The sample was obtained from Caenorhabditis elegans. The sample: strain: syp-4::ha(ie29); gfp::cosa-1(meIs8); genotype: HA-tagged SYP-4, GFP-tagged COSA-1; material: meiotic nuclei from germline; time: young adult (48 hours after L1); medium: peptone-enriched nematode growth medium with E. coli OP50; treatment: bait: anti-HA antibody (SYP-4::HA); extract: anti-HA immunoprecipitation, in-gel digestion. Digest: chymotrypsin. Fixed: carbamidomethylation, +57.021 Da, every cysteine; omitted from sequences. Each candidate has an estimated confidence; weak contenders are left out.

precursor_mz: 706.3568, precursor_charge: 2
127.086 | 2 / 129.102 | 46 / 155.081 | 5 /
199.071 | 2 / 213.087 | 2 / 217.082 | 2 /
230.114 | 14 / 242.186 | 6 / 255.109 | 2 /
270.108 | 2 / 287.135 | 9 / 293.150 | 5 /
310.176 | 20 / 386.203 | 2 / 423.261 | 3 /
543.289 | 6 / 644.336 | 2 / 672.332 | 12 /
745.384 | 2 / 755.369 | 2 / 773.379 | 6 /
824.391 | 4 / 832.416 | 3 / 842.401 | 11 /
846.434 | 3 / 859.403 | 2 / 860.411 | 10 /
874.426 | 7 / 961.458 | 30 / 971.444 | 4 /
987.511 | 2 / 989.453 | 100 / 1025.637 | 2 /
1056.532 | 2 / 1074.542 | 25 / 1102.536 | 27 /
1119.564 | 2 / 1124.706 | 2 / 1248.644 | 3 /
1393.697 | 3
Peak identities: 310.176: y2 +KY, 423.261: y3 +I, 543.289: b5, 672.332: b6 +E, 773.379: b7 +T, 860.411: b8 +S, 989.453: b9 +E, 1102.536: b10 +I, 293.150: y2-NH3, 255.109: b2-NH3, 755.369: b7-H2O, 842.401: b8-H2O, 971.444: b9-H2O, 644.336: a6, 745.384: a7, 832.416: a8, 961.458: a9, 1074.542: a10, 199.071: SE-H2O internal, 217.082: SE internal, 242.186: IK internal
Hits:
1. DRSAIETSEIKY (prob. 99%)
Modified residues: none
Formula: C60H98N16O23
Theoretical neutral mass: 1410.6991 Da
Error: -0.0 ppm
Share of listed intensity explained: 71%
Bond coverage: 6 of 11
Neutral mass: 1410.699 Da
Order not fixed by the main ion series: D1-I5, K11-Y12